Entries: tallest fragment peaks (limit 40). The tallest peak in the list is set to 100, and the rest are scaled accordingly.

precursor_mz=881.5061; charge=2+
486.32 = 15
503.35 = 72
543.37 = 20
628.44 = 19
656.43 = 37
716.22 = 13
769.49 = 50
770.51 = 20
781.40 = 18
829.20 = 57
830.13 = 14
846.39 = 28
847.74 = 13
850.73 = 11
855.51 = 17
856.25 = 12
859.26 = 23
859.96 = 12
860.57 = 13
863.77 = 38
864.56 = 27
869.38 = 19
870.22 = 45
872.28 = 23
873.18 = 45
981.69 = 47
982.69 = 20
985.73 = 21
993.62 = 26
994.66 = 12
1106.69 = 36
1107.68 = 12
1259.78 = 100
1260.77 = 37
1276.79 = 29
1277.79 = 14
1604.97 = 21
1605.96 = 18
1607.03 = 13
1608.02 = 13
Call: [TMT6plex]-GAQGILLVYDITNR - 90%
PTMs: a TMT 6/10/11-plex tag on the N-terminus | Formula: C76[13C]4H133N20[15N]O23 | Monoisotopic mass: 1760.9988 Da | Intensity explained: 54% | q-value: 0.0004 | Taxon: Homo sapiens | Residues whose order the peaks leave open: G1-Q3, L7-V8, Y9-D10, I11-R14
What each peak is:
486.32 = 15 = b3
503.35 = 72 = y4
543.37 = 20 = b4
628.44 = 19 = a5
656.43 = 37 = b5
716.22 = 13 = ?
769.49 = 50 = b6
770.51 = 20 = b6 13C
781.40 = 18 = y6
829.20 = 57 = ?
830.13 = 14 = ?
846.39 = 28 = ?
847.74 = 13 = ?
850.73 = 11 = ?
855.51 = 17 = ?
856.25 = 12 = ?
859.26 = 23 = ?
859.96 = 12 = ?
860.57 = 13 = ?
863.77 = 38 = ?
864.56 = 27 = ?
869.38 = 19 = ?
870.22 = 45 = ?
872.28 = 23 = ?
873.18 = 45 = ?
981.69 = 47 = b8
982.69 = 20 = b8 13C
985.73 = 21 = ?
993.62 = 26 = y8
994.66 = 12 = y8 13C
1106.69 = 36 = y9
1107.68 = 12 = y9 13C
1259.78 = 100 = b10
1260.77 = 37 = b10 13C
1276.79 = 29 = y11
1277.79 = 14 = y11 13C
1604.97 = 21 = ?
1605.96 = 18 = ?
1607.03 = 13 = ?
1608.02 = 13 = ?

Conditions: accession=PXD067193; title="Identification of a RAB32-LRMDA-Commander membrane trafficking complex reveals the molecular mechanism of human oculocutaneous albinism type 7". The sample is from Homo sapiens. Conditions of this sample: material: GFP-trap pulldown from cultured cells; treatment: GFP-trap pull-down; method: TMT 10plex, high-pH fractionated, SPS-MS3, Proteome Discoverer result file. Digestion enzyme: trypsin. Fragment ions were generated by CID. Expect fragment mass errors of up to 0.5 m/z.